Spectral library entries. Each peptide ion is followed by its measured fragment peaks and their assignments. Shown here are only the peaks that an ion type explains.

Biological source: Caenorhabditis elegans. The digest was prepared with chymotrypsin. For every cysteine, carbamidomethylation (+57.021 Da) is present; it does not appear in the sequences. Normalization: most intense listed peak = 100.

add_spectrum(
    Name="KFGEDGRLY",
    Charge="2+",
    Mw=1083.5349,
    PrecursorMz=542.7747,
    data=[(120.081, 10, "Imm-F"), (136.076, 3, "Imm-Y"), (182.081, 4, "y1"), (205.097, 10, "internal FG"), (258.160, 6, "b2-H2O"), (276.171, 6, "b2"), (295.166, 2, "y2"), (508.289, 43, "y4"), (533.769, 2, "p-H2O^2+"), (577.263, 3, "b5"), (623.316, 17, "y5"), (752.359, 7, "y6"), (791.369, 3, "y7-H2O"), (809.380, 92, "y7"), (938.434, 3, "y8-H2O"), (956.447, 100, "y8")]
)
Confidence: confident, 99%

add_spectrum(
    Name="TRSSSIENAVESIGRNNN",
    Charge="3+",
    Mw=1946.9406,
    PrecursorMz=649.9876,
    data=[(229.118, 10, "internal VE"), (244.093, 11, "internal EN"), (385.195, 10, "internal RNN"), (519.255, 15, "b5"), (557.245, 22, "y5-NH3"), (574.270, 54, "y5"), (604.342, 15, "a6"), (632.341, 33, "b6"), (687.357, 11, "y6"), (757.361, 20, "y7-NH3"), (761.380, 49, "b7"), (774.387, 42, "y7"), (875.424, 41, "b8"), (885.423, 11, "y8-H2O"), (886.406, 33, "y8-NH3"), (903.431, 58, "y8"), (918.464, 42, "a9"), (946.461, 100, "b9"), (1002.497, 15, "y9"), (1017.535, 15, "a10"), (1045.533, 14, "b10"), (1243.597, 15, "b12-H2O")]
)
Confidence: confident, 99%